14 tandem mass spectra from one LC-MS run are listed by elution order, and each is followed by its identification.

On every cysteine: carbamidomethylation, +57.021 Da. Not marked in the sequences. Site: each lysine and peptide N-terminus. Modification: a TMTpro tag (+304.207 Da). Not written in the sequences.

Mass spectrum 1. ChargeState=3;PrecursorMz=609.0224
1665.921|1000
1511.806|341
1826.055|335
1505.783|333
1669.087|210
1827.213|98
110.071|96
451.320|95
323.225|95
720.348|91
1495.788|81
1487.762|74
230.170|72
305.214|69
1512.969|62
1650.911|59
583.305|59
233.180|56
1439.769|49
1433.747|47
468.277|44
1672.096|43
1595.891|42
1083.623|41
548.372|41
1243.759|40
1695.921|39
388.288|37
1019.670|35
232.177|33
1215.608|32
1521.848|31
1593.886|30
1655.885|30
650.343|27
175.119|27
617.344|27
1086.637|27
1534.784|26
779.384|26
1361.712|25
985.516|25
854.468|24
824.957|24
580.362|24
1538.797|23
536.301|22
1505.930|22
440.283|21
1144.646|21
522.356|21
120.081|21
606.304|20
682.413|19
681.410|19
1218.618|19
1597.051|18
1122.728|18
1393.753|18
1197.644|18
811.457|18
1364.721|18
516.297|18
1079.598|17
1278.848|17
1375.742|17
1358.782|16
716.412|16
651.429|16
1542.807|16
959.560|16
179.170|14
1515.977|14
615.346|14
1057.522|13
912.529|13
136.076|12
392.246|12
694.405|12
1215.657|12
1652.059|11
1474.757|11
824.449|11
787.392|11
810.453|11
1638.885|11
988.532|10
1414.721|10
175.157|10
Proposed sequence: YDKETEK - 0.90
Matched intensity: 8% | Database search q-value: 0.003
Ion assignments: 451.320 = y1+; 305.214 = tag ion; 583.305 = b2+; 468.277 = b1+; 580.362 = y2+; 440.283 = a1+; 1144.646 = b4+; 681.410 = y3+; 136.076 = imm(Y); 810.453 = y4+

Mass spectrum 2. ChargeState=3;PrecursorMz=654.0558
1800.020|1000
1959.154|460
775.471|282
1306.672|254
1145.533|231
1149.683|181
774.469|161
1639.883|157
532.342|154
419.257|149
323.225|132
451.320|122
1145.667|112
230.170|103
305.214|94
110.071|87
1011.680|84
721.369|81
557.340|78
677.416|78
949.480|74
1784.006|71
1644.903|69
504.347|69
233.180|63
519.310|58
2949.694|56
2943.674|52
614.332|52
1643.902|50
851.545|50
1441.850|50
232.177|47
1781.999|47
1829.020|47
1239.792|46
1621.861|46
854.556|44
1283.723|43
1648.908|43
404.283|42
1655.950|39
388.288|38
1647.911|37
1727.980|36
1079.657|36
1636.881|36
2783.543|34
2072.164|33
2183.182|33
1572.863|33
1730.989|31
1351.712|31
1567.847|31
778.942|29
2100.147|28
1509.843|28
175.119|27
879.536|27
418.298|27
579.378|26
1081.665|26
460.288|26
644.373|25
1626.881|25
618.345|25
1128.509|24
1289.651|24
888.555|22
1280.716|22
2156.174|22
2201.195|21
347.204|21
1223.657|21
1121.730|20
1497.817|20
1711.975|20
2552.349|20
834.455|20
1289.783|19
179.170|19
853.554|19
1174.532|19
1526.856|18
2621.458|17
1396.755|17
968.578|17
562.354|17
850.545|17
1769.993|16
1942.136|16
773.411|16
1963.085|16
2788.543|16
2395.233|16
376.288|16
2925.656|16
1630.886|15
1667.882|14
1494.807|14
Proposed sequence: VDSDIDKQK - 0.90
Matched intensity: 12% | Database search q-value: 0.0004
Ion assignments: 451.320 = y1+; 305.214 = tag ion; 1011.680 = y3+; 721.369 = b4+; 949.480 = b6+; 519.310 = b2+; 1441.850 = y7+; 1239.792 = y5+; 404.283 = b1+; 778.942 = y8++; 1509.843 = b8+; 579.378 = y2+; 834.455 = b5+; 562.354 = y2-NH3+; 376.288 = a1+

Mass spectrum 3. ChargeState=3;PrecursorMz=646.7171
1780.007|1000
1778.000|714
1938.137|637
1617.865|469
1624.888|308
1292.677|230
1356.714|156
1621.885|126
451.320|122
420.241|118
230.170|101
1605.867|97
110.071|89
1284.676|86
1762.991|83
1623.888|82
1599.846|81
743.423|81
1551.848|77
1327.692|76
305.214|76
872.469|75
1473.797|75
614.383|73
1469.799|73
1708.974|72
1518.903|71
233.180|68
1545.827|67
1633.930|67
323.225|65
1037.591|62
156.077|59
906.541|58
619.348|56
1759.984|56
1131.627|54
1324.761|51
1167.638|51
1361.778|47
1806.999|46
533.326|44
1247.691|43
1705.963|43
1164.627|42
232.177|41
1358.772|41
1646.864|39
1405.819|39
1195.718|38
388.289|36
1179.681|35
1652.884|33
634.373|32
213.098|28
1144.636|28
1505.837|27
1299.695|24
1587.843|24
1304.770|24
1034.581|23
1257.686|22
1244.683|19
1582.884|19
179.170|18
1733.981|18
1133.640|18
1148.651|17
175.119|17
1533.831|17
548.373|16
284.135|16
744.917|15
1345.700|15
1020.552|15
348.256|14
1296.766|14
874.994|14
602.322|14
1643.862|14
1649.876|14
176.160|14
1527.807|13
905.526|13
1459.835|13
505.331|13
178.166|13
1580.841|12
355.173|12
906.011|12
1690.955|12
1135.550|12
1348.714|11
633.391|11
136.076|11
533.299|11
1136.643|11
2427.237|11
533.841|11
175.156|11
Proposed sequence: DITKEEYK - 0.90
Matched intensity: 21% | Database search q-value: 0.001
Ion assignments: 1938.137 = precursor+; 451.320 = y1+; 420.241 = b1+; 743.423 = y3+; 305.214 = tag ion; 872.469 = y4+; 614.383 = y2+; 1518.903 = y7+; 1324.761 = b6+; 533.326 = b2+; 1405.819 = y6+; 1195.718 = b5+; 634.373 = b3+; 1304.770 = y5+; 1296.766 = a6+; 505.331 = a2+; 136.076 = imm(Y); 533.841 = b4++

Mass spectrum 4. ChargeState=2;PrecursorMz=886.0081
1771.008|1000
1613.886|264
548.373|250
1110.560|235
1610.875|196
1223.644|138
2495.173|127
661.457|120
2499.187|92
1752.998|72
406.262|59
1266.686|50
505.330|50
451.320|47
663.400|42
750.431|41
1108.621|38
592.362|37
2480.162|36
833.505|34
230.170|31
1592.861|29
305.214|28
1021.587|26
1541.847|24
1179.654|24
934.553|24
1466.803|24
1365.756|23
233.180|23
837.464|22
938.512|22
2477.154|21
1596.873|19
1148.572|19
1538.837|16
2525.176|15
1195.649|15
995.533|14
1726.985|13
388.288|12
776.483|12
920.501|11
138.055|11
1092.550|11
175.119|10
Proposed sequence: TVSASSTGDLPK - 0.99
Matched intensity: 69% | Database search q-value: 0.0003
Ion assignments: 1771.008 = precursor+; 548.373 = y2+; 1110.560 = b9+; 1223.644 = b10+; 661.457 = y3+; 406.262 = b1+; 1266.686 = y10+; 505.330 = b2+; 451.320 = y1+; 663.400 = b4+; 750.431 = b5+; 1108.621 = y8+; 592.362 = b3+; 833.505 = y5+; 305.214 = tag ion; 1021.587 = y7+; 1179.654 = y9+; 934.553 = y6+; 1365.756 = y11+; 837.464 = b6+; 938.512 = b7+; 1195.649 = a10+; 995.533 = b8+; 776.483 = y4+; 920.501 = b7-H2O+; 1092.550 = b9-H2O+

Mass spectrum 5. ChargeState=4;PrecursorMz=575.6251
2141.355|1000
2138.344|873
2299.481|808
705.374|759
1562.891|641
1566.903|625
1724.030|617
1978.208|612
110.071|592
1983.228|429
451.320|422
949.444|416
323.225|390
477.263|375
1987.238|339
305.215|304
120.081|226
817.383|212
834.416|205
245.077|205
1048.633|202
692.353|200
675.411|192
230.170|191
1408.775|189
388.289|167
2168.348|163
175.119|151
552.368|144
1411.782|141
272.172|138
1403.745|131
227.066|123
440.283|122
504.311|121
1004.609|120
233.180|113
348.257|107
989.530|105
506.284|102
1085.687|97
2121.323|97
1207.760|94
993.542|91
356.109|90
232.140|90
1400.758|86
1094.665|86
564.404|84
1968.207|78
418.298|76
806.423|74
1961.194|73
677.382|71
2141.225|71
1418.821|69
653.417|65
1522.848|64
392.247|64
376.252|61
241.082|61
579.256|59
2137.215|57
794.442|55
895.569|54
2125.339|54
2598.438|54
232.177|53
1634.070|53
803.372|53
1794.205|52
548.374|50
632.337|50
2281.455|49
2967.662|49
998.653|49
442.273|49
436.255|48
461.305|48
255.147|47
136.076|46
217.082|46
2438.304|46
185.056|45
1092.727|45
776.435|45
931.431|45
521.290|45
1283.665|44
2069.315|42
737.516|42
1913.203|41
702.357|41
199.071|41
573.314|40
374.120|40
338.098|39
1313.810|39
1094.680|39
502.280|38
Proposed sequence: KLLELGVKPHPR - 0.90
Matched intensity: 15% | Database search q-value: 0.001
Ion assignments: 2299.481 = precursor+; 110.071 = imm(H); 305.215 = tag ion; 175.119 = y1+; 272.172 = y2+; 506.284 = y4+; 1207.760 = y8+; 1794.205 = b8+; 255.147 = y2-NH3+; 1092.727 = b4+; 737.516 = b1+; 1094.680 = y7+

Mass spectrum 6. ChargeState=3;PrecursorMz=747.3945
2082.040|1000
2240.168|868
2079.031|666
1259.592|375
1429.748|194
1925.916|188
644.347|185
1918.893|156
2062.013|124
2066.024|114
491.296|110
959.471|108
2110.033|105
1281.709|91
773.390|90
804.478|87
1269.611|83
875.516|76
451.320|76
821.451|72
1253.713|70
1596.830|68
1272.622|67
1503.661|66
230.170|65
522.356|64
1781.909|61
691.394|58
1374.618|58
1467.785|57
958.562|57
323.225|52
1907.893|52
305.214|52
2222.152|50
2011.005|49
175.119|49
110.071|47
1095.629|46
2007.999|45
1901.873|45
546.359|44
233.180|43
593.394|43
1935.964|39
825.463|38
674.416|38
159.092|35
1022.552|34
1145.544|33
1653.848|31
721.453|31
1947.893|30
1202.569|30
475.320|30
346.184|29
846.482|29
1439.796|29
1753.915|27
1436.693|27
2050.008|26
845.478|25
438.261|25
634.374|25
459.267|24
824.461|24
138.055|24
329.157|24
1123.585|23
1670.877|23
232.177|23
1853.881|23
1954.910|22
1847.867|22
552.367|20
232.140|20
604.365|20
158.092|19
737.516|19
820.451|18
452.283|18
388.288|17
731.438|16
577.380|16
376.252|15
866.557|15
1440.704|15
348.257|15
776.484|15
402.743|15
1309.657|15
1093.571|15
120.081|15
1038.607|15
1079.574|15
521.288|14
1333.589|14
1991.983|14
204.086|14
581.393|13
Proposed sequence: KEDGGWWEGQINGR - 0.99
Matched intensity: 37% | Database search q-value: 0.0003
Ion assignments: 2240.168 = precursor+; 1259.592 = y11+; 644.347 = y6+; 491.296 = b3++; 959.471 = y8+; 1281.709 = b6+; 773.390 = y7+; 1253.713 = a6+; 1596.830 = b8+; 1503.661 = y13+; 1781.909 = b10+; 1374.618 = y12+; 1467.785 = b7+; 305.214 = tag ion; 175.119 = y1+; 1095.629 = b5+; 159.092 = imm(W); 1145.544 = y9+; 1653.848 = b9+; 1202.569 = y10+; 346.184 = y3+; 1439.796 = a7+; 1753.915 = a10+; 459.267 = y4+; 329.157 = y3-NH3+; 232.140 = y2+; 158.092 = y1-NH3+; 737.516 = b1+; 866.557 = b2+; 1038.607 = b4+

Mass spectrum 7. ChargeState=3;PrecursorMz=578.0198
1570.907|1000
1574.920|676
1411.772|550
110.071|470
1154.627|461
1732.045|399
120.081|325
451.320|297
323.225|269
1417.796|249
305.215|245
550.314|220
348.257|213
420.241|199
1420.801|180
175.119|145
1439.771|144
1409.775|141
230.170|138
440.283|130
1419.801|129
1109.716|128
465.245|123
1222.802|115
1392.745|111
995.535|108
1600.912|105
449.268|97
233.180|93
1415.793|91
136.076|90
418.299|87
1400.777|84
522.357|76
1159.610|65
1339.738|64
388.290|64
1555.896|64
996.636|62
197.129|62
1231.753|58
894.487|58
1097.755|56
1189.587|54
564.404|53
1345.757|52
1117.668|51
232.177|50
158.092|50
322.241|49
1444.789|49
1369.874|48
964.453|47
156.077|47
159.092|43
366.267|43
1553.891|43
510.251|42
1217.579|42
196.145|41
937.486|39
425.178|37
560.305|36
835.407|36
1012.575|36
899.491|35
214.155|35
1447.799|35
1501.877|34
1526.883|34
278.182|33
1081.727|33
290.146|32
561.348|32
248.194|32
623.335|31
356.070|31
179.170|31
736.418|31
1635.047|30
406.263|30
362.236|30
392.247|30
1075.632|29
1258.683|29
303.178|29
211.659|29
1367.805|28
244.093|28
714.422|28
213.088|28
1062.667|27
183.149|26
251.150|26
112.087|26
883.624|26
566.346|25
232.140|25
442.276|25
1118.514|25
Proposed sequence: KTGTILFMGR - 0.90
Matched intensity: 18% | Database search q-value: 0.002
Ion assignments: 1732.045 = precursor+; 120.081 = imm(F); 305.215 = tag ion; 175.119 = y1+; 1109.716 = b5+; 1222.802 = b6+; 995.535 = y9+; 996.636 = b4+; 894.487 = y8+; 158.092 = y1-NH3+; 1369.874 = b7+; 510.251 = y4+; 1081.727 = a5+; 623.335 = y5+; 736.418 = y6+; 112.087 = imm(R-NH3); 232.140 = y2+
Probable second peptide in the scan: TIDAHGLM[Oxidation]VLPGGVDVHTR (4+), giving 899.491 = b6+; 937.486 = y9+; 1012.575 = b7+; 1159.610 = b8+; 1258.683 = b9+

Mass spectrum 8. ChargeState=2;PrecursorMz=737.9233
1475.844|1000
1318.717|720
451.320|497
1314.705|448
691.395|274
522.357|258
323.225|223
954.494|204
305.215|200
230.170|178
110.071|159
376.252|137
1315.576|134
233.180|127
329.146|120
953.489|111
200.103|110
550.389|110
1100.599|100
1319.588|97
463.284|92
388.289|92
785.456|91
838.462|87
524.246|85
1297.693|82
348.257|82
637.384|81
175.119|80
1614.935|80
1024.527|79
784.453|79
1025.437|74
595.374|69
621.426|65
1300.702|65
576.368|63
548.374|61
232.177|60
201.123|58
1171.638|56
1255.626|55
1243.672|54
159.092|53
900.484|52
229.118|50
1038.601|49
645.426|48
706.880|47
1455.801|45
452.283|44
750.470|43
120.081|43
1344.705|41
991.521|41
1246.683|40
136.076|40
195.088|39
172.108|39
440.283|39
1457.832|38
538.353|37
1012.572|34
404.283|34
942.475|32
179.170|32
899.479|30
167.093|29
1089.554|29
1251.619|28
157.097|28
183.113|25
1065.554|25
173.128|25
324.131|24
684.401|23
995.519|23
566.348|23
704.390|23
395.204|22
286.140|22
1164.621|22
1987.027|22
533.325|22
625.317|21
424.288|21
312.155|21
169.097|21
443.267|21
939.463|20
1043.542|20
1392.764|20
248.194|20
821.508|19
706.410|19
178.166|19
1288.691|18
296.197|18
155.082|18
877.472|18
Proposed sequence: ASLDFDAK - 0.99
Matched intensity: 26% | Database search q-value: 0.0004
Ion assignments: 451.320 = y1+; 691.395 = b4+; 522.357 = y2+; 305.215 = tag ion; 376.252 = b1+; 953.489 = b6+; 463.284 = b2+; 838.462 = b5+; 348.257 = a1+; 637.384 = y3+; 1024.527 = b7+; 784.453 = y4+; 576.368 = b3+; 548.374 = a3+; 120.081 = imm(F); 1012.572 = y6+; 899.479 = y5+

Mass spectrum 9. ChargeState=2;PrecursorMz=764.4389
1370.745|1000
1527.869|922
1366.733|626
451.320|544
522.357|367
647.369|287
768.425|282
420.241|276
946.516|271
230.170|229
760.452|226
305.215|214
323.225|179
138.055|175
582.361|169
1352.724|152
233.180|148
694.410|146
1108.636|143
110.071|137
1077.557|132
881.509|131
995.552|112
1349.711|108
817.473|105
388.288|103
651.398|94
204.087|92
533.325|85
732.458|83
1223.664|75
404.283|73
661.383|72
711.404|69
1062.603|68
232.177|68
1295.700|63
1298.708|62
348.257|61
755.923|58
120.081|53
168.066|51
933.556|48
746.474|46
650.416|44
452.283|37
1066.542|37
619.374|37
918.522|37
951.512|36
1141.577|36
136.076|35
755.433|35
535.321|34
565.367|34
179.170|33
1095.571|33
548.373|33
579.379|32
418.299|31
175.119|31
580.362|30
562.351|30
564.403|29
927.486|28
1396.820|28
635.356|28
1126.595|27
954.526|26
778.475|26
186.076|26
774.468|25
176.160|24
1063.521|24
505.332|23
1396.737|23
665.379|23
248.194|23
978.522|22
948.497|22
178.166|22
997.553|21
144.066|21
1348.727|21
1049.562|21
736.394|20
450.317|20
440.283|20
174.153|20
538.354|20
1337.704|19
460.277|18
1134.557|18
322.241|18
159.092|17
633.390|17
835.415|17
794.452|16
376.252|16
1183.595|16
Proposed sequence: DLNLGEMK - 0.99
Matched intensity: 43% | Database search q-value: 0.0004
Ion assignments: 1527.869 = precursor+; 451.320 = y1+; 647.369 = b3+; 768.425 = y4+; 420.241 = b1+; 946.516 = b6+; 760.452 = b4+; 305.215 = tag ion; 582.361 = y2+; 1108.636 = y7+; 1077.557 = b7+; 881.509 = y5+; 995.552 = y6+; 817.473 = b5+; 533.325 = b2+; 732.458 = a4+; 711.404 = y3+; 755.923 = precursor-NH3++; 619.374 = a3+; 918.522 = a6+; 755.433 = precursor-H2O++; 505.332 = a2+; 978.522 = y6-NH3+; 1049.562 = a7+

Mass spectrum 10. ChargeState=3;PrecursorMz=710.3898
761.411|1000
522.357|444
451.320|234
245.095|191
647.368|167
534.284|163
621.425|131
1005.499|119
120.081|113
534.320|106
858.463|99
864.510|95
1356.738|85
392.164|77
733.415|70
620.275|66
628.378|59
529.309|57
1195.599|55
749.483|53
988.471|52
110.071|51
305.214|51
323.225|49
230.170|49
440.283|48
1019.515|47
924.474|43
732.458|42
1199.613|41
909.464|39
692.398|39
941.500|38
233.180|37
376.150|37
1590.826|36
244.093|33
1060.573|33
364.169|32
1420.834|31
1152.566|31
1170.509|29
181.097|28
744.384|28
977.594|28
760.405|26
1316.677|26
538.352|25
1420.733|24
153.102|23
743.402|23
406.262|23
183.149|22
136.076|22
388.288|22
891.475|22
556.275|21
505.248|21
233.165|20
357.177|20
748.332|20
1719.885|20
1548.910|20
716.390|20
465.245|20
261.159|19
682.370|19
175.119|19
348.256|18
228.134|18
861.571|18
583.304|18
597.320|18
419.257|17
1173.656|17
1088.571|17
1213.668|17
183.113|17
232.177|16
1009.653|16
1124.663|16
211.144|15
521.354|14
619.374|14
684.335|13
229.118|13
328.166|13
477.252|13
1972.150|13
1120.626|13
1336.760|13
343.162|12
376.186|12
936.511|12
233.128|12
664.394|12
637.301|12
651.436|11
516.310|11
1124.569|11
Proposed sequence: NDLNPM[Oxidation]FLDQVAK - 0.99
Matched intensity: 68% | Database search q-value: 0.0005
Ion assignments: 761.411 = b4+; 522.357 = y2+; 451.320 = y1+; 245.095 = int(PM[Oxidation]); 647.368 = b3+; 534.284 = b2+; 621.425 = y3+; 1005.499 = b6+; 120.081 = imm(F); 858.463 = b5+; 864.510 = y5+; 392.164 = int(PM[Oxidation]F); 733.415 = a4+; 620.275 = int(PM[Oxidation]FLD); 749.483 = y4+; 988.471 = b6-NH3+; 305.214 = tag ion; 732.458 = y4-NH3+; 941.500 = b6-CH4SO+; 244.093 = int(DQ); 1152.566 = b7+; 744.384 = b4-NH3+; 977.594 = y6+; 1316.677 = b9-CH4SO+; 743.402 = b4-H2O+; 505.248 = int(PM[Oxidation]FL); 233.165 = int(FL-CO); 357.177 = int(LDQ); 748.332 = int(PM[Oxidation]FLDQ); 261.159 = int(FL); 228.134 = int(LN); 419.257 = b1+; 1088.571 = b7-CH4SO+; 1124.663 = y7+; 619.374 = a3+; 229.118 = int(DL); 343.162 = int(DLN); 376.186 = int(FLD); 1124.569 = a7+

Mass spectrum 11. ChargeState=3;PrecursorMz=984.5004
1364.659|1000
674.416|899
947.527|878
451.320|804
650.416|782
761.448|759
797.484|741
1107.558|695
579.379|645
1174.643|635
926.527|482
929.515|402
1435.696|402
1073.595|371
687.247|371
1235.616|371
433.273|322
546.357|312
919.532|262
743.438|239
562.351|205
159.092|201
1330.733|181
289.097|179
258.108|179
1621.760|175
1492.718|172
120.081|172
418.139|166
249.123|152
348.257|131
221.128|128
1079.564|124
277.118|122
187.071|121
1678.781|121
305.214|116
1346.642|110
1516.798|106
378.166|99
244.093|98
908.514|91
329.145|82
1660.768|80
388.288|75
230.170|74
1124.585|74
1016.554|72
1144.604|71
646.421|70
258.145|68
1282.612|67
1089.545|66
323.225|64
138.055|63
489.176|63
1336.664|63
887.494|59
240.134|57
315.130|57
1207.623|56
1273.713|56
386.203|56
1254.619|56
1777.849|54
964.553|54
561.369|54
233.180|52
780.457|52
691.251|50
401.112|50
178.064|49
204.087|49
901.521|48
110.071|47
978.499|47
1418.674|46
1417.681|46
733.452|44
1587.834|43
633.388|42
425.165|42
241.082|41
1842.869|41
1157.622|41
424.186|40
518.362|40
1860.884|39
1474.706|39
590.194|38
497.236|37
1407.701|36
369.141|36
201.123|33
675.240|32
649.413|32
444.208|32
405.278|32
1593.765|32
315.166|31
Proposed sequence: QLQSWCQEAGEGVTFEFAQK - 0.99
Matched intensity: 89% | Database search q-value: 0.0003
Ion assignments: 1364.659 = b8+; 674.416 = b3+; 947.527 = b5+; 451.320 = y1+; 650.416 = y3+; 761.448 = b4+; 797.484 = y4+; 1107.558 = b6+; 579.379 = y2+; 1174.643 = y7+; 926.527 = y5+; 929.515 = b5-H2O+; 1435.696 = b9+; 1073.595 = y6+; 1235.616 = b7+; 433.273 = b1+; 546.357 = b2+; 919.532 = a5+; 743.438 = b4-H2O+; 562.351 = y2-NH3+; 159.092 = imm(W); 1330.733 = y9+; 289.097 = int(CQ); 258.108 = int(QE); 1621.760 = b11+; 1492.718 = b10+; 120.081 = imm(F); 418.139 = int(CQE); 249.123 = int(TF); 221.128 = int(TF-CO); 1079.564 = a6+; 277.118 = int(FE); 187.071 = int(GE); 1678.781 = b12+; 305.214 = tag ion; 1346.642 = b8-H2O+; 1516.798 = y11+; 378.166 = int(TFE); 244.093 = int(GEG); 908.514 = y5-H2O+; 329.145 = int(QEA); 1660.768 = b12-H2O+; 646.421 = a3+; 258.145 = int(GVT); 1089.545 = b6-H2O+; 489.176 = int(CQEA); 1336.664 = a8+; 240.134 = int(GVT-H2O); 315.130 = int(AGEG); 1207.623 = a7+; 1273.713 = y8+; 1777.849 = b13+; 561.369 = y2-H2O+; 780.457 = y4-NH3+; 978.499 = precursor-H2O+++; 1418.674 = b9-NH3+; 1417.681 = b9-H2O+; 733.452 = a4+; 1587.834 = y12+; 633.388 = y3-NH3+; 1157.622 = y7-NH3+; 424.186 = int(FEF); 518.362 = a2+; 1860.884 = b14-H2O+; 1474.706 = b10-H2O+; 1407.701 = a9+; 201.123 = int(VT); 405.278 = a1+; 1593.765 = a11+

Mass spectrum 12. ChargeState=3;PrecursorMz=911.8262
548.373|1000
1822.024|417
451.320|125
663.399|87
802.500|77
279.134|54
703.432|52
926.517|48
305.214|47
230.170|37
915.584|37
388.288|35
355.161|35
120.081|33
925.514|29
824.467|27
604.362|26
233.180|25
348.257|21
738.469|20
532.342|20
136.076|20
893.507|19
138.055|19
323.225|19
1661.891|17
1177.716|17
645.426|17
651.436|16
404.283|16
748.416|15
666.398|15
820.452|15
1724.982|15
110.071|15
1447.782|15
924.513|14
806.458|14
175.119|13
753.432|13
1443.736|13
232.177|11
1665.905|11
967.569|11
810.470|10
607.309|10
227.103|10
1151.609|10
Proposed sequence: EVAVVLMDTQGAFDSQSTVK - 0.90
Matched intensity: 17% | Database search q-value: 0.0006
Ion assignments: 451.320 = y1+; 802.500 = b5+; 703.432 = b4+; 305.214 = tag ion; 915.584 = b6+; 120.081 = imm(F); 604.362 = b3+; 738.469 = y4+; 651.436 = y3+; 1447.782 = b11+

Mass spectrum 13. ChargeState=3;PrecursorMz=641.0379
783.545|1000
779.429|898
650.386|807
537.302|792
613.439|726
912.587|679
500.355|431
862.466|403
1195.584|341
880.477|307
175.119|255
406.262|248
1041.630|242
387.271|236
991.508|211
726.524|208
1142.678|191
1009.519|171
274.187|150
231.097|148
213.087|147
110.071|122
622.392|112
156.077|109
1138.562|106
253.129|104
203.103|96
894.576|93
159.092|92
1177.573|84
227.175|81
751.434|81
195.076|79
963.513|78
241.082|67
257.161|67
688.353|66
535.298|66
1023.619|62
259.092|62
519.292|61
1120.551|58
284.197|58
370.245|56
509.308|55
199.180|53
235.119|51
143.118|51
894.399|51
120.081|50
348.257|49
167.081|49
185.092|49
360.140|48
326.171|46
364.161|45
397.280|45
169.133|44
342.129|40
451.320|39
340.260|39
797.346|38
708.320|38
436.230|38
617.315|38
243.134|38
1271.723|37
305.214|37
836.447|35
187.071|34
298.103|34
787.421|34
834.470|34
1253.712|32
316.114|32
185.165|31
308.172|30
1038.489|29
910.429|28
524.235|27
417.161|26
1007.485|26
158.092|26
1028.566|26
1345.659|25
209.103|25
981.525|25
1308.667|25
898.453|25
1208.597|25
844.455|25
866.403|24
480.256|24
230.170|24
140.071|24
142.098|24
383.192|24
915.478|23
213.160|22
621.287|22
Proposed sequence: TMLETEEGILLLVR - 0.99
Matched intensity: 84% | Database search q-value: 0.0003
Ion assignments: 783.545 = y7+; 779.429 = b4+; 650.386 = b3+; 537.302 = b2+; 613.439 = y5+; 912.587 = y8+; 500.355 = y4+; 862.466 = b5-H2O+; 1195.584 = b8+; 880.477 = b5+; 175.119 = y1+; 406.262 = b1+; 1041.630 = y9+; 387.271 = y3+; 991.508 = b6-H2O+; 726.524 = y6+; 1142.678 = y10+; 1009.519 = b6+; 274.187 = y2+; 231.097 = int(ET); 213.087 = int(ET-H2O); 622.392 = a3+; 1138.562 = b7+; 203.103 = int(ET-CO); 894.576 = y8-H2O+; 1177.573 = b8-H2O+; 227.175 = int(IL); 751.434 = a4+; 241.082 = int(EE-H2O); 257.161 = y2-NH3+; 1023.619 = y9-H2O+; 259.092 = int(EE); 519.292 = b2-H2O+; 1120.551 = b7-H2O+; 284.197 = int(GIL); 370.245 = y3-NH3+; 509.308 = a2+; 199.180 = int(IL-CO); 360.140 = int(ETE); 397.280 = int(GILL); 342.129 = int(ETE-H2O); 340.260 = int(ILL); 243.134 = int(LE); 1271.723 = y11+; 305.214 = tag ion; 187.071 = int(EG); 298.103 = int(EEG-H2O); 1253.712 = y11-H2O+; 316.114 = int(EEG); 185.165 = int(LV-CO); 417.161 = int(TEEG); 158.092 = y1-NH3+; 981.525 = a6+; 1308.667 = b9+; 213.160 = int(LV)

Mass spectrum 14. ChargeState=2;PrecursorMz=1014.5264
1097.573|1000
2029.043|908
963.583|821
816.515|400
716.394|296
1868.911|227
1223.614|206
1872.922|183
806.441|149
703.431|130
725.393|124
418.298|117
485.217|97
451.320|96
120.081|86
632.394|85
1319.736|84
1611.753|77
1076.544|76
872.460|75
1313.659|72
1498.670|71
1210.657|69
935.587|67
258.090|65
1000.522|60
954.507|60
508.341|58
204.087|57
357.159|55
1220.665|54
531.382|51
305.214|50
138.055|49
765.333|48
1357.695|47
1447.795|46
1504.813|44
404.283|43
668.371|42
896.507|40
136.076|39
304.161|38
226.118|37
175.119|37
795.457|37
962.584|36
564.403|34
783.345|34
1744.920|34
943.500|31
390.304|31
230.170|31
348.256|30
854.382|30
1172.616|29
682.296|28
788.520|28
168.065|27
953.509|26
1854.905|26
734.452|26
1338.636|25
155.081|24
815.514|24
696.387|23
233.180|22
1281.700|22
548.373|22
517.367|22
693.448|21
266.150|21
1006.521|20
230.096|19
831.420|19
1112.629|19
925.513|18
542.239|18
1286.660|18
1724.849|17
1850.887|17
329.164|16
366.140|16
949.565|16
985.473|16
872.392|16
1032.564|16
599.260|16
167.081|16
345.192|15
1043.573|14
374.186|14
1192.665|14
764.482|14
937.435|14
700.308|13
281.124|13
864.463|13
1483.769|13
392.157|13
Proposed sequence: LICDFPFDGLLEER - 0.90
Matched intensity: 12% | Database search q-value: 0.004
Ion assignments: 716.394 = y6+; 806.441 = b4+; 418.298 = b1+; 120.081 = imm(F); 531.382 = b2+; 305.214 = tag ion; 304.161 = y2+; 175.119 = y1+; 390.304 = a1+; 953.509 = b5+; 831.420 = y7+; 925.513 = a5+

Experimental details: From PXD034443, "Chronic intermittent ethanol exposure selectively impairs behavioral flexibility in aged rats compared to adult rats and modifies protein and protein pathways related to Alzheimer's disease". Species sampled: Rattus norvegicus. Conditions of this sample: material: hippocampus; time: aged (70 weeks old at start); tmt mix: ethanol gavage and water gavage rats; fraction: 2. The protease here was trypsin. The experiment used Q Exactive HF as its mass spectrometer.